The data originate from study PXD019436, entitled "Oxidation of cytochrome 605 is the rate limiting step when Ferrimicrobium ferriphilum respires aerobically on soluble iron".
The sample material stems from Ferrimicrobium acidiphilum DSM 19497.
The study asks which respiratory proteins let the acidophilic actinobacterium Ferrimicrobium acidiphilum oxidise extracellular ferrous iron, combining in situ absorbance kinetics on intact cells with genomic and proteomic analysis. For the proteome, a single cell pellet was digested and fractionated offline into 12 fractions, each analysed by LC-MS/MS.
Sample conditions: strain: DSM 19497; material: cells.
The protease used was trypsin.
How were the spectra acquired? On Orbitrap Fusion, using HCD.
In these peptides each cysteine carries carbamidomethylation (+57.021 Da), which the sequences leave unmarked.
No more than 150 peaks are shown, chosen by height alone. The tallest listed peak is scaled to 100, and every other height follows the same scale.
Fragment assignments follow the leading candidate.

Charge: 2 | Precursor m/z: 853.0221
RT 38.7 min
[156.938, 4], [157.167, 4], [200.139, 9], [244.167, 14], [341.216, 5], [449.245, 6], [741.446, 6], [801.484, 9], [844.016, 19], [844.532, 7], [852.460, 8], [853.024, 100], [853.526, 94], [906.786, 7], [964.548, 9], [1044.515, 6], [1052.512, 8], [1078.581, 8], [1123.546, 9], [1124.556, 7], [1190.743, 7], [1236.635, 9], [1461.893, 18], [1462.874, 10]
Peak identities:
y2 244.167
b12 1190.743
b15 1461.893
prec-H2O++ 844.016
prec++ 853.024
prec++ iso1 853.526
Leading candidate: VLRPGGVLGVLEVATPK
Conf.: 60%
Competing matches: n/a
Measured neutral mass: 1704.030 Da